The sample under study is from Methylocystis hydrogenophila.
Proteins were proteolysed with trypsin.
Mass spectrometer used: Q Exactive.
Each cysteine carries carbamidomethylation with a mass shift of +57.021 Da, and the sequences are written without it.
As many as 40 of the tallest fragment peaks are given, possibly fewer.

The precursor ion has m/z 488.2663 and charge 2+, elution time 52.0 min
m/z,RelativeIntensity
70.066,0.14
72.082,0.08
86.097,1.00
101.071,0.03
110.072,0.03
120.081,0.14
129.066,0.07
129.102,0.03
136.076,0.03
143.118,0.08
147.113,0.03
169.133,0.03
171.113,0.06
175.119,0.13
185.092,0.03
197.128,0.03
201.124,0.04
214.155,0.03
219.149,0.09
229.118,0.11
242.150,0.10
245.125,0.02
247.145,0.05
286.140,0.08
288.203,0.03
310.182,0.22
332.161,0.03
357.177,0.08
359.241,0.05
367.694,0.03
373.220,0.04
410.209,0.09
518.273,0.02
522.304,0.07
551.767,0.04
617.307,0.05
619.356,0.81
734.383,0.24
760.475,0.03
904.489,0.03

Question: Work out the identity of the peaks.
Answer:
y1 175.119
y2 288.203
y3 359.241
y4 522.304
y5 619.356
y5++ 310.182
y6 734.383
y6++ 367.694
y8 904.489
b2 129.066
b3 242.150
b4 357.177
a2 101.071
a3 214.155
internal-GI-CO 143.118
internal-GI 171.113
internal-ID-CO 201.124
internal-ID 229.118
internal-GID 286.140
internal-PYA 332.161
Imm-P 70.066
Imm-L/I 86.097
Imm-Y 136.076

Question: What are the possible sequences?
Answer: AGIDPYAIR
Reliability: 0.99

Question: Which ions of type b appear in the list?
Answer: b2, b3 and b4.